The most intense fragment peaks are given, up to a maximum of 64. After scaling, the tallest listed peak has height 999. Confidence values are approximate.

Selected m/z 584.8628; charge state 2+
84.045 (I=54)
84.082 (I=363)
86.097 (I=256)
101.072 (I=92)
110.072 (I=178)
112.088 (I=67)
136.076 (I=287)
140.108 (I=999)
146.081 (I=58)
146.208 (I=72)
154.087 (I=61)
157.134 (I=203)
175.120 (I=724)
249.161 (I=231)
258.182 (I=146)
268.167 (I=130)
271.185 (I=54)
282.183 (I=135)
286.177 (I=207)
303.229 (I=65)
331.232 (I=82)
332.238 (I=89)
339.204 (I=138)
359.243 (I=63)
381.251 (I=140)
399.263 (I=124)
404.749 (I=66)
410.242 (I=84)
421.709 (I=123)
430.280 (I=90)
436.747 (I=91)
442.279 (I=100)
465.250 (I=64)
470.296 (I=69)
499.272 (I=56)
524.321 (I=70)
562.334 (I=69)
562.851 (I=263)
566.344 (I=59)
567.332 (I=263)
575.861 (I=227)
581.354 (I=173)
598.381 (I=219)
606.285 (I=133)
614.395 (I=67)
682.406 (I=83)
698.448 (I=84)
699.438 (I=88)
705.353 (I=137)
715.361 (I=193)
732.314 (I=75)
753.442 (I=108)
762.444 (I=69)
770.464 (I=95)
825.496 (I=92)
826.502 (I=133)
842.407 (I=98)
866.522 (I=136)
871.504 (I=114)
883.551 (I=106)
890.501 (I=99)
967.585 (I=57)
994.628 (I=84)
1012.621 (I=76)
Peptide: K[+56.0262]TLATPAVRR
Chance of being right: 0.60
Lower-ranked matches: [+56.0262]-KTLATPAVRR (0.30)
Same sequence; the site is what is uncertain.
Source protein: Lipoamide acyltransferase component of branched-chain alpha-keto acid dehydrogenase complex, mitochondrial (DBT, P11182)
Residues: 170-179
Ion assignments under the best match: 175.120 y1 +R, 598.381 y5, 699.438 y6 +T, 770.464 y7 +A, 883.551 y8 +L, 442.279 y8++, 286.177 b2 +K[+56.0262]T, 399.263 b3 +L, 470.296 b4 +A, 581.354 y5-NH3, 682.406 y6-NH3, 753.442 y7-NH3, 866.522 y8-NH3, 967.585 y9-NH3, 268.167 b2-H2O, 381.251 b3-H2O, 157.134 a1, 258.182 a2, 575.861 prec-H2O++, 86.097 imm(L/I), 112.088 imm(R-NH3)

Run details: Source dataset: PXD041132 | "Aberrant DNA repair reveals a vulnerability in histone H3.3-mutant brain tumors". The sample under study is from Homo sapiens. Conditions of this sample: strain: U2OS; material: cells (histone gel bands from total extract). Digestion protease: trypsin. Instrument: Q Exactive HF; fragmentation: HCD.